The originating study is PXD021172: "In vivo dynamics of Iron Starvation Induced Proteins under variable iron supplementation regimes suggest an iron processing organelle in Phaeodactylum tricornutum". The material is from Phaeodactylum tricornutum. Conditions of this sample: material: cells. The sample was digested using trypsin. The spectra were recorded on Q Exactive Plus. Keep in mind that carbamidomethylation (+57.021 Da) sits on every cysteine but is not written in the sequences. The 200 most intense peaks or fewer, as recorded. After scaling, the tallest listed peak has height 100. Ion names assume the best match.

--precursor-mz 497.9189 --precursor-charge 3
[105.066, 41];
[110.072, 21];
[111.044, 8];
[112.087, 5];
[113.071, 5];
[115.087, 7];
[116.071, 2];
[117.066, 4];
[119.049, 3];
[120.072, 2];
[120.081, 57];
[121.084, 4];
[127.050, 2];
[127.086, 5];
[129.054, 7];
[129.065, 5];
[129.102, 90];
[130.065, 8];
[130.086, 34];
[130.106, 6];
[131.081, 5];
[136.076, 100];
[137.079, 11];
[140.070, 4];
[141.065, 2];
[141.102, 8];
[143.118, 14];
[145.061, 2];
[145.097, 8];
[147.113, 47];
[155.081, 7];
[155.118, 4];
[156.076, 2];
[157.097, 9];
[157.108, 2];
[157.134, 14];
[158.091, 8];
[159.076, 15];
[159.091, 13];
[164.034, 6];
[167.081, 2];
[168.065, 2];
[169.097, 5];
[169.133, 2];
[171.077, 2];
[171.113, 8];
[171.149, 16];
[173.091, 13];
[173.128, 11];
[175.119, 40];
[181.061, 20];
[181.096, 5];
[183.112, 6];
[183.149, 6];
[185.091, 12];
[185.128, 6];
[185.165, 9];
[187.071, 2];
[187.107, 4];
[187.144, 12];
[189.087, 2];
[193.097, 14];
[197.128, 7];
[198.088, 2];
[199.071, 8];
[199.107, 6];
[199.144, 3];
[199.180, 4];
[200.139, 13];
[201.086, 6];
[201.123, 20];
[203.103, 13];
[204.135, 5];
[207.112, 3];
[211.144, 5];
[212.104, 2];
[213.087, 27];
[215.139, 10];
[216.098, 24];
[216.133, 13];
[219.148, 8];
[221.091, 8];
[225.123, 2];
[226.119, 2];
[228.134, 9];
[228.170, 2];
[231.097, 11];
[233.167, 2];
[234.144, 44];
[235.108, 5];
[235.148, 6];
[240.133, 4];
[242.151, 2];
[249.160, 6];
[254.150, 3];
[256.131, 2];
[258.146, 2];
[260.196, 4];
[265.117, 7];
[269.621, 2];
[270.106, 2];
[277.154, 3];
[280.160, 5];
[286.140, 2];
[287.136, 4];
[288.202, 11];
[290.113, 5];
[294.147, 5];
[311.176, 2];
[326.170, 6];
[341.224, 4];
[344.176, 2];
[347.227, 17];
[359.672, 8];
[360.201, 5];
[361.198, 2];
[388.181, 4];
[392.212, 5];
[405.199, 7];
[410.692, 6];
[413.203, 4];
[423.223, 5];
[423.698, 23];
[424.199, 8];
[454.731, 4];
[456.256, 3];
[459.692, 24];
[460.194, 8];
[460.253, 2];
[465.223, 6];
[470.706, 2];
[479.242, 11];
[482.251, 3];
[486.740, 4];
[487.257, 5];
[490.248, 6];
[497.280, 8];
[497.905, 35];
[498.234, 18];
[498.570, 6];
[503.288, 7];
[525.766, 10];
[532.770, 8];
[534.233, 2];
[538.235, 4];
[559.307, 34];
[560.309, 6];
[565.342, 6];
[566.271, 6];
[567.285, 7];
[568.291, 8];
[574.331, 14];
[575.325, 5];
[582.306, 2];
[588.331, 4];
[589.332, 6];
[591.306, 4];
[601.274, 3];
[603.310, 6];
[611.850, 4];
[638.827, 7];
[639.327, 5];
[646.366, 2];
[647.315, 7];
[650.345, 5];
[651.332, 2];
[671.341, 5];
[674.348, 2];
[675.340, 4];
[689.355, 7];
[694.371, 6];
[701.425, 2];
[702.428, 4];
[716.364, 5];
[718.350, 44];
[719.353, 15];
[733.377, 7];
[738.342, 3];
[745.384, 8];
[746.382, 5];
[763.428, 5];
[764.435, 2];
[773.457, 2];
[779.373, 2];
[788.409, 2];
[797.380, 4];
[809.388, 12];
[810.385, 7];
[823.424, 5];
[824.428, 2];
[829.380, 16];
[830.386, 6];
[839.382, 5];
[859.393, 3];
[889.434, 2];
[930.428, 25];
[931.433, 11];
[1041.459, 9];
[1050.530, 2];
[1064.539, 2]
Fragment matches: y1+ = 147.113; y2+ = 234.144; y3+ = 347.227; y5+ = 559.307; y5++ = 280.160; y10++ = 603.310; y11++ = 638.827; b2+ = 216.098; b3+ = 287.136; b6+ = 671.341; y1-H2O+ = 129.102; y1-NH3+ = 130.086; y2-H2O+ = 216.133; b2-H2O+ = 198.088; b2-NH3+ = 199.071; b3-NH3+ = 270.106; int PDI = 326.170; int PDIS = 413.203; int ALRD = 456.256; int RDFD = 534.233; R-NH3 immonium = 112.087; F immonium = 120.081; F immonium 13C = 121.084; y1-H2O+ 13C = 130.106; y2+ 13C = 235.148; y5+ 13C = 560.309; y11++ 13C = 639.327
Possible peptides:
- SQALRDFDPDISK 0.99
Mods: none
Species: Phaeodactylum tricornutum